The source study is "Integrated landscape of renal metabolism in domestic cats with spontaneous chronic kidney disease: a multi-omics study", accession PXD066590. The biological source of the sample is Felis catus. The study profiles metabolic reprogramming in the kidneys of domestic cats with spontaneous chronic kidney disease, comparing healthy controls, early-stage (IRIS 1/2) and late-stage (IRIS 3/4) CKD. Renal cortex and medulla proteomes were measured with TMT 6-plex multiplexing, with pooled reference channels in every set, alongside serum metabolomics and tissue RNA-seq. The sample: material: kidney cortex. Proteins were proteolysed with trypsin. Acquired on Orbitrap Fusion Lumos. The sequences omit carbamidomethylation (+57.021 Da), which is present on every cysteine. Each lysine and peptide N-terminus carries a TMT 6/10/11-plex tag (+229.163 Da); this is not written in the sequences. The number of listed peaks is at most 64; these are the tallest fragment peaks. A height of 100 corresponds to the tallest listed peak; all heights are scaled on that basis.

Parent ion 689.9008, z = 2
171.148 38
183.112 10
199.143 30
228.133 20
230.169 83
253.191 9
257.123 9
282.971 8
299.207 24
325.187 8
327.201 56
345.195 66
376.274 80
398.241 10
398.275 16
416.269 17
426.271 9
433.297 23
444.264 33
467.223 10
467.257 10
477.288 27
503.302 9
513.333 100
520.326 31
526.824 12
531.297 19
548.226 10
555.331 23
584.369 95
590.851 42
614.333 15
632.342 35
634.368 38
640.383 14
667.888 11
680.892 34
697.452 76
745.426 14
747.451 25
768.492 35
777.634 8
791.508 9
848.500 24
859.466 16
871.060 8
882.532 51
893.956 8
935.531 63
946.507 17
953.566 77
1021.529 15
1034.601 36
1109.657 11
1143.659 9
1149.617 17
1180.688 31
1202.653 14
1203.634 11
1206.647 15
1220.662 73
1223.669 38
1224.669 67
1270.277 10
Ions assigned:
y(1)	376.274
y(2)	433.297
y(3)	520.326
y(4)	634.368
y(5)	747.451
y(6)	848.500
y(7)	935.531
y(8)	1034.601
b(1)	345.195
b(2)	444.264
b(3)	531.297
b(4)	632.342
b(5)	745.426
b(6)	859.466
b(7)	946.507
b(4)-18	614.333
a(2)	416.269
a(3)	503.302
prec-18(2+)	680.892
tag ion	230.169
Peptide matches:
* DVSTLNSGK - 99%
Molecular formula: C53[13C]8H105N13[15N]2O20
Calculated monoisotopic mass: 1377.7869 Da
Precursor error: +0.1 ppm
Bond coverage: 8 of 8
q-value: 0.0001
Taxon: Felis catus
Order not fixed by the main ion series: none